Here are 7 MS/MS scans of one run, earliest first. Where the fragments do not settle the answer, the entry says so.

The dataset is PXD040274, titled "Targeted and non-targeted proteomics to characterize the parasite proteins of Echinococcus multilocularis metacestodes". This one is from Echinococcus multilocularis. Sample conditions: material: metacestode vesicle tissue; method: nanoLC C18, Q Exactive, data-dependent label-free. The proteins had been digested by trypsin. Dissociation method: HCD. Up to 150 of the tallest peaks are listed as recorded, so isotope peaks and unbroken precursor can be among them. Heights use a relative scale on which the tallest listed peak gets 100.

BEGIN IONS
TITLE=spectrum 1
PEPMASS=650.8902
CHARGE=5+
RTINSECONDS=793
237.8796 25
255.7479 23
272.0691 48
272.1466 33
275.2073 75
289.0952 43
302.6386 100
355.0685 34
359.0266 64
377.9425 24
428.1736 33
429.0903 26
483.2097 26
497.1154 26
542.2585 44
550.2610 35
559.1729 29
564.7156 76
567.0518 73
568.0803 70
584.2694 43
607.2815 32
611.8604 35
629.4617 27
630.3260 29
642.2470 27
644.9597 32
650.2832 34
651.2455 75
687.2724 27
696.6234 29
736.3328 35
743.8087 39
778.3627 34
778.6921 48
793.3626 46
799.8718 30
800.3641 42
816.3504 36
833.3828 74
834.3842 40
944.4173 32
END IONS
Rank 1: none found

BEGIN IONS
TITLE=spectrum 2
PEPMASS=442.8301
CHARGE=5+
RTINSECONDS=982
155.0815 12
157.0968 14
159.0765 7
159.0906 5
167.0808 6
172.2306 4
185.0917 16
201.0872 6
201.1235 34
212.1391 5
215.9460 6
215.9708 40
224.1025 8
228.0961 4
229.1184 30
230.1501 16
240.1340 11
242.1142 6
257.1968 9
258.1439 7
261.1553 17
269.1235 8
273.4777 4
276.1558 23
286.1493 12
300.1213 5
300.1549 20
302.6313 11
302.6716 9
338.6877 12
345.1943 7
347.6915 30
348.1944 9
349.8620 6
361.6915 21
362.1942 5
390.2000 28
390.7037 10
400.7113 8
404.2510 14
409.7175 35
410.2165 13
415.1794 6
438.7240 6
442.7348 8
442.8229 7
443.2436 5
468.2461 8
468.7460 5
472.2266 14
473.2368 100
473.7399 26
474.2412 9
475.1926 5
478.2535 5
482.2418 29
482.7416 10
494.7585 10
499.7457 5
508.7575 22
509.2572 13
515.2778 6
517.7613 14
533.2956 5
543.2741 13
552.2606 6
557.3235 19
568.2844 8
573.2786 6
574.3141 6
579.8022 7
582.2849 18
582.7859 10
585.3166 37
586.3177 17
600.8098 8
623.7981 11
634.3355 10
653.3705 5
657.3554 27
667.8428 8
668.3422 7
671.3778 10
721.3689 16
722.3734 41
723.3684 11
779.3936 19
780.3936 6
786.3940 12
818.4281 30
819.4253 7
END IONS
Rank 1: not identified

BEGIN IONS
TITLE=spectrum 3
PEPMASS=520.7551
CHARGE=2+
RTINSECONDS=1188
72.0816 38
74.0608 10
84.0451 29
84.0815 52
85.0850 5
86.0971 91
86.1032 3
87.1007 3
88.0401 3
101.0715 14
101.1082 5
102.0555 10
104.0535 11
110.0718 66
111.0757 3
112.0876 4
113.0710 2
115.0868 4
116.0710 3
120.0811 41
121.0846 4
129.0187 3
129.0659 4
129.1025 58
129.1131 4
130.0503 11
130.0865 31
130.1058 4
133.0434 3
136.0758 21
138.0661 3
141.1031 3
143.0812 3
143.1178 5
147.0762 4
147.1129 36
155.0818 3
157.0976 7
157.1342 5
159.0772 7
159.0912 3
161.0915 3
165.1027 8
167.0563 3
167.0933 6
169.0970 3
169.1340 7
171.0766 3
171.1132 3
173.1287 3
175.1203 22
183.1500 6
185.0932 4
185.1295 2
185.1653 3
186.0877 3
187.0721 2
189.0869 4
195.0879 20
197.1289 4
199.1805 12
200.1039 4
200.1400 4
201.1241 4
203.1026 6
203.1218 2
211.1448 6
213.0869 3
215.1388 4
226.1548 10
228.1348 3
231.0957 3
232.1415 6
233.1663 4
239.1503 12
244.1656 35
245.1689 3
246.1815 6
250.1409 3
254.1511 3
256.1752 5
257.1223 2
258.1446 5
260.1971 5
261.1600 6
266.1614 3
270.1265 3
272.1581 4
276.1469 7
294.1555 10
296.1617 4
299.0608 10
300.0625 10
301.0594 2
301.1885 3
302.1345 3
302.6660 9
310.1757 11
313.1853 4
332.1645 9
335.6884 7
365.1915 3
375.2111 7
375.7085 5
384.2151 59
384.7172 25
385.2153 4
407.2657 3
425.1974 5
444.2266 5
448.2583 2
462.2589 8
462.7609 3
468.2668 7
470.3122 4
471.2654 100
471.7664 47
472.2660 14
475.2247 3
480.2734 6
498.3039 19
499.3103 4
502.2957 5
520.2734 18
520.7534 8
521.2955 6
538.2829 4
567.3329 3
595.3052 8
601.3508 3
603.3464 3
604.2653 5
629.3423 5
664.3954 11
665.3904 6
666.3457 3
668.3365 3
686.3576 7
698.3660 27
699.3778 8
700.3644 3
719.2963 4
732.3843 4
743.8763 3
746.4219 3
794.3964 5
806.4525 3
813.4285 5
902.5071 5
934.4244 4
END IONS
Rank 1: unknown
Some peaks fit a peptide that may have been co-isolated: HGVMIGAQVK (2+, m/z 520.29): y1 147.1129, b2 195.0879, y2 246.1815, b3 294.1555, b4 425.1974, y5 502.2957, b5 538.2829, b6 595.3052, y7 746.4219, b8 794.3964, y9 902.5071

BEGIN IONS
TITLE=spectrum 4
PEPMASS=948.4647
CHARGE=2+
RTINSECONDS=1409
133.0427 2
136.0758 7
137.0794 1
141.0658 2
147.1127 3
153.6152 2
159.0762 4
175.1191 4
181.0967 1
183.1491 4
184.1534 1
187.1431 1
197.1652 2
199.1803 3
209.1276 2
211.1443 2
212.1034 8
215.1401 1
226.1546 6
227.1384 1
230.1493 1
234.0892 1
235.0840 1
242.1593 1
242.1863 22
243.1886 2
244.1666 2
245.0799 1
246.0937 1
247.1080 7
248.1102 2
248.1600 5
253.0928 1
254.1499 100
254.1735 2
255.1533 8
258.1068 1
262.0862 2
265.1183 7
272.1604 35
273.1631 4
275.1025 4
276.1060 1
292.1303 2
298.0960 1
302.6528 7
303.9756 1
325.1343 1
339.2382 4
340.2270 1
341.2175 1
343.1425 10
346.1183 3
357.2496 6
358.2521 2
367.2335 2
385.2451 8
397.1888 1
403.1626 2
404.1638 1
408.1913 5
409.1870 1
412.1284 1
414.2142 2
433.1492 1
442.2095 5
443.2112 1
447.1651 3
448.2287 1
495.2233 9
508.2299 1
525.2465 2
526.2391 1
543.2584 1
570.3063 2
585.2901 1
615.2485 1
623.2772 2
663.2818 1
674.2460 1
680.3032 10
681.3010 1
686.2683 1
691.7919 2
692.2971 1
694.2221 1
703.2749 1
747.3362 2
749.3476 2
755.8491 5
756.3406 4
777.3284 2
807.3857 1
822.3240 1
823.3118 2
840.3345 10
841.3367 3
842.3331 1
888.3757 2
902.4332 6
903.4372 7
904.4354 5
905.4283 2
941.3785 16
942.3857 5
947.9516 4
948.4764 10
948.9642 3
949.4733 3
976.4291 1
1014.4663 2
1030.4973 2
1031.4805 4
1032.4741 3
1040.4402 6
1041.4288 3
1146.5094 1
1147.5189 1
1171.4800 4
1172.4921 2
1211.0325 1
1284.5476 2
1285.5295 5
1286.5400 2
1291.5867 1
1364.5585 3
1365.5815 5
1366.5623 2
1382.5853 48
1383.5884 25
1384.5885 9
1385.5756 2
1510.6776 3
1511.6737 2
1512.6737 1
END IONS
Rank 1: unidentified

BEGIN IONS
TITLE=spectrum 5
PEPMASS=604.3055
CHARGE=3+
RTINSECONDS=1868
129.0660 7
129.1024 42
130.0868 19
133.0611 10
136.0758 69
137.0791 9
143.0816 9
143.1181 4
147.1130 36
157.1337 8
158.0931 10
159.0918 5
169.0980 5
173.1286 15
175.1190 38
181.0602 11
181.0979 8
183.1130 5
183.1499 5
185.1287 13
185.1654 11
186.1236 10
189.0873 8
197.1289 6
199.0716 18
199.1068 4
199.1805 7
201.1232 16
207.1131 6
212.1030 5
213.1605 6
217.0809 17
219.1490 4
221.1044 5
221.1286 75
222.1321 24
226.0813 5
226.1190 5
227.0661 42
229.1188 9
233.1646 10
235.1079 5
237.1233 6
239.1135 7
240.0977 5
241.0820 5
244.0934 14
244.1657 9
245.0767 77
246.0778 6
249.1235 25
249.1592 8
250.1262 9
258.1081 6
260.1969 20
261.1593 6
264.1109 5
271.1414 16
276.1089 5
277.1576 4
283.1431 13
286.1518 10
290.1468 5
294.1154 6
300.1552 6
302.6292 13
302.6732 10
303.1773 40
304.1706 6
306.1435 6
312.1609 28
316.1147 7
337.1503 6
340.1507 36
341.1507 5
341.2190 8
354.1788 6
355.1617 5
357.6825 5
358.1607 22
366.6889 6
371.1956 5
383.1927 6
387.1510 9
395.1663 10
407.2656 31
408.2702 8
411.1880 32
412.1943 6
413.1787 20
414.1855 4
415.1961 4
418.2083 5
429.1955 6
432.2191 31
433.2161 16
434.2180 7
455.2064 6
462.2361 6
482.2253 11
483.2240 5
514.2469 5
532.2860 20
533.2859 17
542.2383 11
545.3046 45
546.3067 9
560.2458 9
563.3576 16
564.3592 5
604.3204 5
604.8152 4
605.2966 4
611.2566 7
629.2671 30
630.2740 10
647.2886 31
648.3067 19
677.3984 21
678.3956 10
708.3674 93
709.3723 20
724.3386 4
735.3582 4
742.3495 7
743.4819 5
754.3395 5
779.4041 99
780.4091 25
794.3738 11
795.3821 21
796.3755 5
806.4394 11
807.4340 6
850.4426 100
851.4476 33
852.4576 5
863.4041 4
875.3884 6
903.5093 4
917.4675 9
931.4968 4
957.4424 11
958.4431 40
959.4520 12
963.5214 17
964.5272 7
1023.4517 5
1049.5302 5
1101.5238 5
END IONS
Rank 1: none found
Some peaks fit a peptide that may have been co-isolated: EDIAAYIEQR (2+, m/z 604.30): y1 175.1190, b2 245.0767, y2 303.1773, b3 358.1607, b4 429.1955, y3 432.2191, y4 545.3046, y5 708.3674, y6 779.4041, y7 850.4426, y8 963.5214

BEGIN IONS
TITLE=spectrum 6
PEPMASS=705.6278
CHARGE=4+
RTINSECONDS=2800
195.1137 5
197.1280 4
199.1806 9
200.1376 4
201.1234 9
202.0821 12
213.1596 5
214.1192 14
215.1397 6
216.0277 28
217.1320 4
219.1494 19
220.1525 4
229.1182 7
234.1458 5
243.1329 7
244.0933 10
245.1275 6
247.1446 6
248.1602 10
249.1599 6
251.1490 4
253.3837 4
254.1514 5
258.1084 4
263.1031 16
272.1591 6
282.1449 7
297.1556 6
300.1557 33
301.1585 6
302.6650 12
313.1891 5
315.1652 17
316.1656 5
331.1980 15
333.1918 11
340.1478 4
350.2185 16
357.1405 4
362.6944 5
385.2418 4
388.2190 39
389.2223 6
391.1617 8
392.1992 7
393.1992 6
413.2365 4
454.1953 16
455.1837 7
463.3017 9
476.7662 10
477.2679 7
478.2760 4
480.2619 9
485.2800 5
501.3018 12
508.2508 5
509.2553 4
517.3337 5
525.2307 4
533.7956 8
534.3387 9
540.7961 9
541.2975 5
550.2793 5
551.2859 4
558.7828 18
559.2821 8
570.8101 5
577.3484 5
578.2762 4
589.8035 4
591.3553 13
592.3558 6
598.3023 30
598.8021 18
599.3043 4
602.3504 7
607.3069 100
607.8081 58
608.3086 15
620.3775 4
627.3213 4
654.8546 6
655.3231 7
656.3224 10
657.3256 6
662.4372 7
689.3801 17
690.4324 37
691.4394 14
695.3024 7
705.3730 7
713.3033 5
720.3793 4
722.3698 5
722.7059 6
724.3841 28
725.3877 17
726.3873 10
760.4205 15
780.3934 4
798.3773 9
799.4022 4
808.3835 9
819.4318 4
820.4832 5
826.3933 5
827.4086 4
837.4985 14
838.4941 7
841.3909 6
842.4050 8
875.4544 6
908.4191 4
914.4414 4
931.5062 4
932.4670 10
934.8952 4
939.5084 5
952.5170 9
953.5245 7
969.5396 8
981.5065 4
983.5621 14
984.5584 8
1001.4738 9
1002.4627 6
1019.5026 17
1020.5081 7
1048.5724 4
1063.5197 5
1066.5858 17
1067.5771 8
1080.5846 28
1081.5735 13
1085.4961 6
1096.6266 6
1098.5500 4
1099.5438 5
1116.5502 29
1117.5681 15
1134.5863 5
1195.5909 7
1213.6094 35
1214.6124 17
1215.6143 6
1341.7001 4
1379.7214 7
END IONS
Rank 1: no confident match

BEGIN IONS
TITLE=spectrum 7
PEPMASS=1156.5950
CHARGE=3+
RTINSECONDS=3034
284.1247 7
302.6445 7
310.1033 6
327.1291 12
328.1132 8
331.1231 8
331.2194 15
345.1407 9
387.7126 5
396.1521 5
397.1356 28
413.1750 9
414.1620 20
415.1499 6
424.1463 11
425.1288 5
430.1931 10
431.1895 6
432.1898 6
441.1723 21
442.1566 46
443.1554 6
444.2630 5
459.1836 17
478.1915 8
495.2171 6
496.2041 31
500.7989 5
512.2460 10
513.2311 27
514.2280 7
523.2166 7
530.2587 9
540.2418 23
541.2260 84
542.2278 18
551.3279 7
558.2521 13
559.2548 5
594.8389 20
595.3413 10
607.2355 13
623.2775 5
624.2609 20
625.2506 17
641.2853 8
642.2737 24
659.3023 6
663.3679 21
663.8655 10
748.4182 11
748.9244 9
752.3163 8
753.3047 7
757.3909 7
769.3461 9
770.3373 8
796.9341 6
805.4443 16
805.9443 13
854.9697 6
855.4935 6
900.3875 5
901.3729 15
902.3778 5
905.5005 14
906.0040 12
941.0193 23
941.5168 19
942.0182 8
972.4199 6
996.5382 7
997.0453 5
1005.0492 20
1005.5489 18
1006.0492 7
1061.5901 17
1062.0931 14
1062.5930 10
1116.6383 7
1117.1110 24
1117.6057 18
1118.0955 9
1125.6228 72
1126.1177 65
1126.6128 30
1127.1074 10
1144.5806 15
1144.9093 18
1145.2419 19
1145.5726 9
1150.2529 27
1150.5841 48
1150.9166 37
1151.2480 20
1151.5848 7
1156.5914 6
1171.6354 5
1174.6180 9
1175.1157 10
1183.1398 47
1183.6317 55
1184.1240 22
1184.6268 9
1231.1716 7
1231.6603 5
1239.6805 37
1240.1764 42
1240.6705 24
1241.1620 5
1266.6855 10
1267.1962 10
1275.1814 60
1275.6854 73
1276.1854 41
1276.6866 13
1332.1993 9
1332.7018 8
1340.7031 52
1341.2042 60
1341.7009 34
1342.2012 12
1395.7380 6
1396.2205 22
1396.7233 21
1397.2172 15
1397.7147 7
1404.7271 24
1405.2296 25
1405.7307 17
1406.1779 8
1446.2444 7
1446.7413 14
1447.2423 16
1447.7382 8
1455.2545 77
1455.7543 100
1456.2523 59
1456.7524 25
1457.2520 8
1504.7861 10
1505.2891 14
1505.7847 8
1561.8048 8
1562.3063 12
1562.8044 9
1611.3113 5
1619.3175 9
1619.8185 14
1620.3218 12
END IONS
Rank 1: no confident match